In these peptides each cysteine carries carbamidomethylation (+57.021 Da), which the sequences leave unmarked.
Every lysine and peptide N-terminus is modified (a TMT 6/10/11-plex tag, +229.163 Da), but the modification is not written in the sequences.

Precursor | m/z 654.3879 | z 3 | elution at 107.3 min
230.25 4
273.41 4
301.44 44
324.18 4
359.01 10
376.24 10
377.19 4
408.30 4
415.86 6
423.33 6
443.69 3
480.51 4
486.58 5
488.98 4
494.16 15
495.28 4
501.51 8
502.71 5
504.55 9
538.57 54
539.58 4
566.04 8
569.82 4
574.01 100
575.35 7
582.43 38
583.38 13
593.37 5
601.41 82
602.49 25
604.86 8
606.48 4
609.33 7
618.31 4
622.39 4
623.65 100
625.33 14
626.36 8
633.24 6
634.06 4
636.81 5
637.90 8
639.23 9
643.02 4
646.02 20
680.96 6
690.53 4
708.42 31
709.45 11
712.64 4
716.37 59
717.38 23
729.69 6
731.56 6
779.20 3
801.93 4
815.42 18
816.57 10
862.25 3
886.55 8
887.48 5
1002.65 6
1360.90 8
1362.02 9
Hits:
  APALAPPEVAVDPQK (0.99)
Chemical formula: C84[13C]8H151N19[15N]2O25; Theoretical neutral mass: 1960.1399 Da; Precursor mass error: +1.0 ppm; Intensity explained: 73%; Bonds covered: 9 of 14; Precursor neutral mass: 1960.142 Da; Termini: one end was not made by the enzyme; Stretches of unproven order: A1-L4, A5-P6, P7-E8
Peak identities:
ion	m/z
y(3) 2+ or b(1)	301.44
y(4) 2+	359.01
y(1)	376.24
y(5) 2+	408.30
b(8) 2+	488.98
y(2)	504.55
b(9) 2+	538.57
b(10) 2+	574.01
b(4)	582.43
b(4) M+1	583.38
y(3)	601.41
y(3) M+1	602.49
y(9) 2+	606.48
b(11) 2+	623.65
a(5)	625.33
y(10)-H2O 2+	646.02
b(12) 2+	680.96
y(11) 2+	690.53
y(4)	716.37
y(4) M+1	717.38
b(13) 2+	729.69
y(5)	815.42
y(5) M+1	816.57
y(6)	886.55
y(6) M+1	887.48
b(12)	1360.90

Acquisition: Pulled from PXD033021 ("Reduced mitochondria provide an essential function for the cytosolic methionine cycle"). The sample was taken from Paratrimastix pyriformis. Experimental condition: material: cells; tmt channels: differential centrifugation subcellular fractions (LOPIT). Protein cleavage by trypsin. Note that the data were acquired on Orbitrap Fusion with CID fragmentation. Low-resolution MS/MS; allow 0.5 m/z on fragment masses.